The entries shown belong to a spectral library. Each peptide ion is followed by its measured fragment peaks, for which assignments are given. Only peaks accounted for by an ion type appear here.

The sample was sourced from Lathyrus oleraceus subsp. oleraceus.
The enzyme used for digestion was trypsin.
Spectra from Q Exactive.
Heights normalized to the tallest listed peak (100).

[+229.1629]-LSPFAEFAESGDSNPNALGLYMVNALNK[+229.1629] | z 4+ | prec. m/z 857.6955
• (120.081 58) "imm F"
• (136.076 22) "imm Y"
• (230.170 55) "cleaved tag"
• (283.140 22) "PNA internal"
• (315.259 6) "a1+"
• (343.254 14) "b1+"
• (376.275 34) "y1+"
• (430.286 27) "b2+"
• (490.319 42) "y2+"
• (603.403 26) "y3+"
• (717.449 10) "a5+"
• (745.444 41) "b5+"
• (788.482 26) "y5+"
• (846.492 11) "a6+"
• (874.487 100) "b6+"
• (887.553 10) "y6+"
• (1018.594 6) "y7+"
• (1021.556 25) "b7+"
• (1092.592 13) "b8+"
• (1181.653 7) "y8+"
• (1221.636 11) "b9+"
• (1351.766 5) "y10+"
Probability: 99%

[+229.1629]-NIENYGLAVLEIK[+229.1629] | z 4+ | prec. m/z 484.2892
• (136.076 49) "imm Y"
• (143.118 11) "GL-CO internal"
• (171.113 15) "GL internal"
• (185.128 3) "LA internal"
• (185.165 4) "VL-CO internal"
• (213.159 2) "VL internal"
• (215.139 7) "IE-CO internal"
• (221.092 3) "YG internal"
• (230.170 33) "cleaved tag"
• (242.150 12) "GLA internal"
• (243.134 7) "IE internal"
• (250.118 4) "NY-CO internal"
• (278.113 6) "NY internal"
• (284.196 3) "LAV internal"
• (316.218 10) "a1+"
• (334.175 3) "YGL internal"
• (335.135 3) "NYG internal"
• (341.218 2) "GLAV internal"
• (344.213 61) "b1+"
• (359.249 3) "y1-NH3+"
• (376.275 100) "y1+"
• (429.302 21) "a2+"
• (457.297 43) "b2+"
• (489.360 54) "y2+"
• (558.345 6) "a3+"
• (586.339 36) "b3+"
• (600.392 11) "y3-H2O+"
• (618.402 27) "y3+"
• (672.387 4) "a4+"
• (682.373 3) "b4-H2O+"
• (683.358 2) "b4-NH3+"
• (700.382 59) "b4+"
• (731.487 15) "y4+"
• (830.551 3) "y5+"
• (835.450 8) "a5+"
• (863.446 19) "b5+"
• (902.454 2) "b6-H2O+"
• (903.442 23) "b6-NH3+"
• (920.467 73) "b6+"
• (1016.524 6) "b7-NH3+"
• (1033.554 10) "b7+"
• (1087.564 5) "b8-NH3+"
• (1104.591 9) "b8+"
Probability: 99%

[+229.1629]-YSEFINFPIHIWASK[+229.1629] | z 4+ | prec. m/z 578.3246
• (110.072 41) "imm H"
• (120.081 66) "imm F"
• (159.092 4) "imm W"
• (183.150 7) "PI-CO internal"
• (211.144 2) "PI internal"
• (223.155 21) "y2-H2O++"
• (228.134 4) "IN internal"
• (230.170 36) "cleaved tag"
• (234.124 12) "NF-CO internal"
• (251.150 18) "IH internal"
• (262.119 3) "NF internal"
• (348.203 19) "PIH internal"
• (359.171 7) "NFP internal"
• (364.234 2) "IHI internal"
• (365.238 8) "a1+"
• (376.276 18) "y1+"
• (393.233 19) "b1+"
• (452.271 6) "a2+"
• (461.288 5) "PIHI internal"
• (462.257 5) "b2-H2O+"
• (463.308 31) "y2+"
• (480.265 24) "b2+"
• (534.345 36) "y3+"
• (581.313 34) "a3+"
• (591.298 7) "b3-H2O+"
• (609.308 100) "b3+"
• (702.413 2) "y4-H2O+"
• (720.424 74) "y4+"
• (728.382 27) "a4+"
• (738.365 2) "b4-H2O+"
• (756.377 57) "b4+"
• (833.509 26) "y5+"
• (841.465 2) "a5+"
• (869.462 8) "b5+"
• (970.570 16) "y6+"
• (983.505 9) "b6+"
• (1180.701 3) "y8+"
Probability: 99%

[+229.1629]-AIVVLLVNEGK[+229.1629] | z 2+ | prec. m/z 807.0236
• (230.170 26) "cleaved tag"
• (301.207 10) "b1+"
• (376.276 19) "y1+"
• (414.291 11) "b2+"
• (433.298 5) "y2+"
• (513.360 17) "b3+"
• (612.428 13) "b4+"
• (676.388 7) "y4+"
• (725.512 10) "b5+"
• (775.454 7) "y5+"
• (838.595 10) "b6+"
• (888.535 5) "y6+"
• (937.665 5) "b7+"
• (1001.614 5) "y7+"
• (1613.047 100) "prec+"
Probability: 99%